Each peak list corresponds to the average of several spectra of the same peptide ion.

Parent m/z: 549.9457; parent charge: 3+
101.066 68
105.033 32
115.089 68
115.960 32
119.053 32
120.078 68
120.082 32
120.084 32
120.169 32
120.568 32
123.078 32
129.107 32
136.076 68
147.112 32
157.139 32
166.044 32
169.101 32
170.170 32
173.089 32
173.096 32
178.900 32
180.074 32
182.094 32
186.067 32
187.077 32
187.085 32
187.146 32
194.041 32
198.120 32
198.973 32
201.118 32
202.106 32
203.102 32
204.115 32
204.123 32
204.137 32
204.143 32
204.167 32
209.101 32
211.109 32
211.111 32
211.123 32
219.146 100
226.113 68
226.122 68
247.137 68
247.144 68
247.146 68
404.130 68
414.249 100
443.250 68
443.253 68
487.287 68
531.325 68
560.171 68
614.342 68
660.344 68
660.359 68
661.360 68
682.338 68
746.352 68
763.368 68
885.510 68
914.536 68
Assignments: [(147.11, "y(1)"), (204.14, "y(2)"), (531.33, "y(5)"), (660.36, "y(6)"), (443.25, "y(8)^2"), (247.14, "b(2)"), (763.37, "b(7)"), (414.25, "y(4)-H2O"), (746.35, "b(7)-NH3"), (219.15, "a(2)"), (682.34, "int PQEVEV"), (120.08, "immonium F")]
Top candidate: FVINSDSPQEVEVGK
Assignment confidence: 90%
PTMs: none
Intensity explained: 25%
Backbone bonds with an ion: 6 of 14

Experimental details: The sample was prepared from Zea mays. The fragmentation method was CID.